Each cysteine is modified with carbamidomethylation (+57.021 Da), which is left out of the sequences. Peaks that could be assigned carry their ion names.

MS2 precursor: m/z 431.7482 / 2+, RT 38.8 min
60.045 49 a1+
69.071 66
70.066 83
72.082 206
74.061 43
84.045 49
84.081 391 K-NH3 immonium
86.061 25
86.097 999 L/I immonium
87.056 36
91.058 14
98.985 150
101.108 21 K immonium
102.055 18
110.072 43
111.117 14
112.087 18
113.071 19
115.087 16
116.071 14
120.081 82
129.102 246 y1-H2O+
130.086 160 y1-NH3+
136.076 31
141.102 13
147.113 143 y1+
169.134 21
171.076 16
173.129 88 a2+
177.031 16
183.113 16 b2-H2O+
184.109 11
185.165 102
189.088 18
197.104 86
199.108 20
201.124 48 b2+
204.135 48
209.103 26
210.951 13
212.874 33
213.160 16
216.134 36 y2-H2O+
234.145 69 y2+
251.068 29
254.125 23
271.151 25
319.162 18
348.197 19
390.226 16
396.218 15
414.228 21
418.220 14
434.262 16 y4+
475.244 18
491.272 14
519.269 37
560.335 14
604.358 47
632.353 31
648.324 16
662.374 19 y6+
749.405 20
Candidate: SILDSISK
Confidence: 30%
Close rivals: LSTVEVSK, 25%; ISDISTVK, 5%
Different peptides fit this precursor.
Precursor neutral mass: 861.482 Da

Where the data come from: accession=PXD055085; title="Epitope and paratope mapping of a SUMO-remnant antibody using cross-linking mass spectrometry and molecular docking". The study characterises a rabbit SUMO-remnant antibody that enriches peptides carrying the NQTGG remnant. It uses de novo sequencing of the antibody after digestion with different proteases, and cross-linking of the antibody with NQTGG-containing peptides, to map the paratope and key residues in the complementarity-determining regions. Enzymatic digestion was performed using trypsin. Precursors were fragmented using HCD.